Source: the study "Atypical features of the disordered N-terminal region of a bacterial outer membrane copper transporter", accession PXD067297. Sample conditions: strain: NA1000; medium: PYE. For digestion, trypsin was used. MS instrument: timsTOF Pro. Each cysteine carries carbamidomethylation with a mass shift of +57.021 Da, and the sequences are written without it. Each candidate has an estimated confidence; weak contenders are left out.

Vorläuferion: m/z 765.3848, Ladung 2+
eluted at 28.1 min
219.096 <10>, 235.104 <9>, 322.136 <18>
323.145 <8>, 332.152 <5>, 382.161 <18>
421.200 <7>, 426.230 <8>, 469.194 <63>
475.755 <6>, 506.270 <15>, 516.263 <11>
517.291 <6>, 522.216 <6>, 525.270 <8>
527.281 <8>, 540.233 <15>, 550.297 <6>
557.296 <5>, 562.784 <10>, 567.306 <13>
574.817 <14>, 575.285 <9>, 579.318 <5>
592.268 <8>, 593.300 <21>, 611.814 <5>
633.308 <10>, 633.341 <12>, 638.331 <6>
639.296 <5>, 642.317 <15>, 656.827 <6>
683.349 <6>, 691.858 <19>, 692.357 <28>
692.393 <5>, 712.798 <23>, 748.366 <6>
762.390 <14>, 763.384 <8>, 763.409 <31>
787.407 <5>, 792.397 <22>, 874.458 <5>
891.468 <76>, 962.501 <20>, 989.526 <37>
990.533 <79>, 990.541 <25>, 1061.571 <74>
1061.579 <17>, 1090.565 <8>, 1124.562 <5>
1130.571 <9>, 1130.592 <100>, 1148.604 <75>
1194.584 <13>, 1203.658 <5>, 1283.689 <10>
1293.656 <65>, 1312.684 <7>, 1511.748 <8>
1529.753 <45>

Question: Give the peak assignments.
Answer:
m/z 219.096: y2
m/z 382.161: y3
m/z 469.194: y4
m/z 540.233: y5
m/z 639.296: y6
m/z 506.270: b5
m/z 593.300: b6
m/z 763.409: b8
m/z 891.468: b9
m/z 990.533: b10
m/z 1061.571: b11
m/z 1148.604: b12
m/z 691.858: b14(2+)
m/z 522.216: y5-18
m/z 575.285: b6-18
m/z 1130.592: b12-18
m/z 1293.656: b13-18
m/z 683.349: b14-17(2+)
m/z 1529.753: parent
m/z 692.357: b14(2+) isotope

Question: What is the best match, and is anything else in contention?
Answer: VPTAHSVAQVASYAE
Assignment confidence: 99%
Could also be: -

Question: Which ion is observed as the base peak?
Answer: That's b12-18 at m/z 1130.592, in other words the first 12 residues (VPTAHSVAQVAS), charge 1+ after loss of water.

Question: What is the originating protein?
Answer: Prolyl 4-hydroxylase, alpha subunit (CCNA_02912, A0A0H3CBT9), residues 212 to 226.

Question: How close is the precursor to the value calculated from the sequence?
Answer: The error is +1.9 ppm, given a calculated m/z of 765.3834.

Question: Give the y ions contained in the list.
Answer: y2, y3, y4, y5 and y6.